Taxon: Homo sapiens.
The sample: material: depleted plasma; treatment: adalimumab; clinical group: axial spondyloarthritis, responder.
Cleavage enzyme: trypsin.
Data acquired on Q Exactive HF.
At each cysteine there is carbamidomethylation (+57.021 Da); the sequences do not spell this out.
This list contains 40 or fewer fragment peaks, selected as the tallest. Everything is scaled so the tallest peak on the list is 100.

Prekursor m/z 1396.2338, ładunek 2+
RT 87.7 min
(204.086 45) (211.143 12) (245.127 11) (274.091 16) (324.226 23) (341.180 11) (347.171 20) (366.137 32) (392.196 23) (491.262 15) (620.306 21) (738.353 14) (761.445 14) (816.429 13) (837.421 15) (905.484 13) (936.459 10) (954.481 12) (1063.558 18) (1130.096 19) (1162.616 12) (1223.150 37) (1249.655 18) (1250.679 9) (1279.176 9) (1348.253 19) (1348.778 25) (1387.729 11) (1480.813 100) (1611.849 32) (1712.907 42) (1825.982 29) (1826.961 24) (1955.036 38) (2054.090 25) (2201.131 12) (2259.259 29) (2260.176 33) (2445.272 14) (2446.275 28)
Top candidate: AFQPFFVELTMPYSVIRGEAFTLK - highly likely, 90%
Elemental formula: C134H199N29O34S
Precursor mass error: +2.7 ppm
Precursor neutral mass: 2790.453 Da
Annotation:
(204.086 45) [?] (211.143 12) [?] (245.127 11) [int PF] (274.091 16) [?] (324.226 23) [?] (341.180 11) [?] (347.171 20) [b(3)] (366.137 32) [?] (392.196 23) [int PFF] (491.262 15) [int PFFV] (620.306 21) [int PFFVE] (738.353 14) [b(6)] (761.445 14) [?] (816.429 13) [?] (837.421 15) [b(7)] (905.484 13) [?] (936.459 10) [?] (954.481 12) [?] (1063.558 18) [?] (1130.096 19) [?] (1162.616 12) [b(10)-H2O] (1223.150 37) [y(21)++] (1249.655 18) [?] (1250.679 9) [?] (1279.176 9) [?] (1348.253 19) [?] (1348.778 25) [?] (1387.729 11) [parent-NH3++] (1480.813 100) [y(13)] (1611.849 32) [y(14)] (1712.907 42) [y(15)] (1825.982 29) [y(16)] (1826.961 24) [?] (1955.036 38) [y(17)] (2054.090 25) [y(18)] (2201.131 12) [y(19)] (2259.259 29) [?] (2260.176 33) [?] (2445.272 14) [y(21)] (2446.275 28) [y(21) isotope]